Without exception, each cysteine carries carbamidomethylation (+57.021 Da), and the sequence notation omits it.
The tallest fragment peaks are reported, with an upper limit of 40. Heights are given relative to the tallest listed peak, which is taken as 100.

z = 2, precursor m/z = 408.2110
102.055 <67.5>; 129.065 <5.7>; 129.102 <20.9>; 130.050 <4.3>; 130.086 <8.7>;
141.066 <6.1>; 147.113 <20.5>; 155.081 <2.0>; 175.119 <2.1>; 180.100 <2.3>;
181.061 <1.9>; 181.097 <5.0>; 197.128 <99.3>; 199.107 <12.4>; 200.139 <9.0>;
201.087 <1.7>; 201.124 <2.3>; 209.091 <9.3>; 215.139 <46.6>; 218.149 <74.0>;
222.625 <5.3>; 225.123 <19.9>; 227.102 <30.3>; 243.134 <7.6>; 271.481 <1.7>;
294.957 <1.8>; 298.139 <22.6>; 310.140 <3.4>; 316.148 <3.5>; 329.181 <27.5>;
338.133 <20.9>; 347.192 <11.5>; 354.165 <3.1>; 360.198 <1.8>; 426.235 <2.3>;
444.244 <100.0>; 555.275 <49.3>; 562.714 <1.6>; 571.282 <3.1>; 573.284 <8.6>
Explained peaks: y1 = 147.113, y2 = 218.149, y3 = 347.192, y4 = 444.244, y4++ = 222.625, y5 = 573.284, b2 = 243.134, y1-H2O = 129.102, y1-NH3 = 130.086, y2-H2O = 200.139, y2-NH3 = 201.124, y3-H2O = 329.181, y4-H2O = 426.235, y5-H2O = 555.275, b2-H2O = 225.123, b3-H2O = 354.165, a1 = 102.055, a2 = 215.139, int EP-CO = 199.107, int EA = 201.087, int EP-H2O = 209.091, int EP = 227.102, int PEA = 298.139
Peptide matches:
  ELEPEAK 0.98
PTMs: none
Error: +0.2 ppm
Share of listed intensity explained: 77%
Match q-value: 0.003

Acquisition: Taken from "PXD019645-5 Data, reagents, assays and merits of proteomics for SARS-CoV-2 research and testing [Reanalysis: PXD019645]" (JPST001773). Protease for the digest: trypsin. Mass spectrometer used: Orbitrap Fusion Lumos.